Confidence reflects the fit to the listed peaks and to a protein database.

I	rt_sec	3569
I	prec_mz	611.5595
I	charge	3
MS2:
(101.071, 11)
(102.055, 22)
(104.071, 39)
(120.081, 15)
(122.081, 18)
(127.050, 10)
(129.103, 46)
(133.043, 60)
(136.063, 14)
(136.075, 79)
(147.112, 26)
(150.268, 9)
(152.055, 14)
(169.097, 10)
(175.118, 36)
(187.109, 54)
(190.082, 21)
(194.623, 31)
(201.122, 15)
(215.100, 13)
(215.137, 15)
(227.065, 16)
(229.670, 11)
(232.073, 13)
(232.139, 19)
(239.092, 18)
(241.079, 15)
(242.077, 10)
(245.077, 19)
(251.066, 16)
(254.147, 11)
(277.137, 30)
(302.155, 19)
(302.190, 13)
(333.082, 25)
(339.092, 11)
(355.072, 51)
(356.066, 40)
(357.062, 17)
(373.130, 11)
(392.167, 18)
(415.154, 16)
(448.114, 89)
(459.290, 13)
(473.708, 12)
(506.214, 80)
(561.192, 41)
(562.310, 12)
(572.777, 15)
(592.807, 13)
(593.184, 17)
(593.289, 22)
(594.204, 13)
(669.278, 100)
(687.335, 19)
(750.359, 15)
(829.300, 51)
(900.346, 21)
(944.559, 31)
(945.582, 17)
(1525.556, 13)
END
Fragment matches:
  175.12 y1
  232.14 y2
  392.17 y3
  506.21 y4
  669.28 y5
  829.30 y6
  415.15 y6^2
  900.35 y7
  333.08 b2
  448.11 b3
  561.19 b4
  373.13 int QED
  101.07 Q immonium
  102.06 E immonium
  133.04 C(cam) immonium
  136.08 Y immonium
Peptide candidates: {"[Carbamidomethyl]-DC[Carbamidomethyl]DLQEDAC[Carbamidomethyl]YNC[Carbamidomethyl]GR": "high"}
Share of listed intensity explained: 44%
Bonds covered: 10 of 13
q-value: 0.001
Protein match: CCHC-type zinc finger nucleic acid binding protein (CNBP, P62633)
Position in protein: 66-79
Organism: Homo sapiens

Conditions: The sample was sourced from Homo sapiens. The proteins underwent trypsin digestion. Spectra from Q Exactive HF, fragmentation method HCD.